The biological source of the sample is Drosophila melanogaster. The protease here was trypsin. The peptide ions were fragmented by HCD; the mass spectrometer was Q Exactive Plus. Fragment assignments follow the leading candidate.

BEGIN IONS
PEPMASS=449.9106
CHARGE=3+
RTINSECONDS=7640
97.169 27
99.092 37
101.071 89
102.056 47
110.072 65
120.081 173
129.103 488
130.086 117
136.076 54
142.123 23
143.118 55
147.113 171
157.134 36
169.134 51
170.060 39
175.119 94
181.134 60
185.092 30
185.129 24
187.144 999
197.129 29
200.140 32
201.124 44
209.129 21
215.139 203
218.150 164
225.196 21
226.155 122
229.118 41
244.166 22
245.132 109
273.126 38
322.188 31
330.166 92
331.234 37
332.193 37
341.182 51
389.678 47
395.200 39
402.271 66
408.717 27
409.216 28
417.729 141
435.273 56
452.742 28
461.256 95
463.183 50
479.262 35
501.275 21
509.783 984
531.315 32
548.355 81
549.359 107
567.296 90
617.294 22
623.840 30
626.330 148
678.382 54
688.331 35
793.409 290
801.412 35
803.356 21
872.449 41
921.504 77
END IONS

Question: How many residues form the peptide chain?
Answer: It has 12 residues.

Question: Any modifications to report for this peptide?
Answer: No, nothing to report.

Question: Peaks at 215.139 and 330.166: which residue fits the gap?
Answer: For a gap of 115.027, the match is aspartate (D), with residue mass 115.027.

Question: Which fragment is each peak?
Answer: 147.113: y1 +K, 218.150: y2 +A, 331.234: y3 +I, 402.271: y4 +A, 531.315: y5 +E, 678.382: y6 +F, 793.409: y7 +D, 921.504: y8 +K, 461.256: y8^2, 509.783: y9^2 +P, 567.296: y10^2 +D, 623.840: y11^2 +L, 215.139: b2 +TL, 330.166: b3 +D, 129.103: y1-H2O, 130.086: y1-NH3, 200.140: y2-H2O, 201.124: y2-NH3, 452.742: y8-NH3^2, 501.275: y9-NH3^2, 197.129: b2-H2O, 187.144: a2, 157.134: internal AI-CO, 185.129: internal AI, 226.155: internal PK, 229.118: internal LD, 341.182: internal DPK, 463.183: internal DFEA, 617.294: internal PKDFE, 688.331: internal PKDFEA, 102.056: immonium E, 120.081: immonium F

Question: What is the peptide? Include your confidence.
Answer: TLDPKDFEAIAK
Probability: 0.99
Other contenders: none close

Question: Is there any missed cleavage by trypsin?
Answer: 1 found, after K5.

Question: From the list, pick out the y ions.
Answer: y1, y2, y3, y4, y5, y6, y7, y8, y9, y10 and y11.

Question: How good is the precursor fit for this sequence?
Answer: The error is +1.3 ppm, given a calculated m/z of 449.9100.

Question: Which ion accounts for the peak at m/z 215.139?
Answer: The peak at m/z 215.139 is the ion b2, which here means the first 2 residues (TL), charge 1+.